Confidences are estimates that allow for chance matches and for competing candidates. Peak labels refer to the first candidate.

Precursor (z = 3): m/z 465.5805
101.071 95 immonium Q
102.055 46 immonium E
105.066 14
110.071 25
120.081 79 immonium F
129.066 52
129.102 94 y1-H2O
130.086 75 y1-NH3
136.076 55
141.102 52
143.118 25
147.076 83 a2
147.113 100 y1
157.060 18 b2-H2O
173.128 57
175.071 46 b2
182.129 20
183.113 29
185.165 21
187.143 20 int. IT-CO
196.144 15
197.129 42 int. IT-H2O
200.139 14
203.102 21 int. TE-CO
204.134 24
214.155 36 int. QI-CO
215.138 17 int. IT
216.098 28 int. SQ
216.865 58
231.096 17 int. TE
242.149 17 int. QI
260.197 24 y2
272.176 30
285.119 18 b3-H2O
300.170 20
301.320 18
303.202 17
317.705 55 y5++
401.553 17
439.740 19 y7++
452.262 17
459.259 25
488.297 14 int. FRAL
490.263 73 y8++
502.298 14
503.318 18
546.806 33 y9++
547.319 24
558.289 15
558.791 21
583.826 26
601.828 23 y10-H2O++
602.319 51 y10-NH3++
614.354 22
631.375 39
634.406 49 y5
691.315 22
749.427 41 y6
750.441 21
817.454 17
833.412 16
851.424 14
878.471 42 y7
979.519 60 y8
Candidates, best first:
1. SSQITEDFRALK (prob. 99%)
Elemental formula: C60H99N17O21; Monoisotopic mass: 1393.7201 Da; Error: -0.3 ppm; Explained intensity: 60%; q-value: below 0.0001; Taxon: Mus musculus; Precursor neutral mass: 1393.720 Da

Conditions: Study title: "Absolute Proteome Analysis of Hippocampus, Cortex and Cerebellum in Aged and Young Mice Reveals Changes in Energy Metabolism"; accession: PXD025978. Sampled organism(s): Mus musculus. The proteins underwent trypsin digestion. Tandem mass spectra were obtained on Q Exactive HF by means of HCD fragmentation.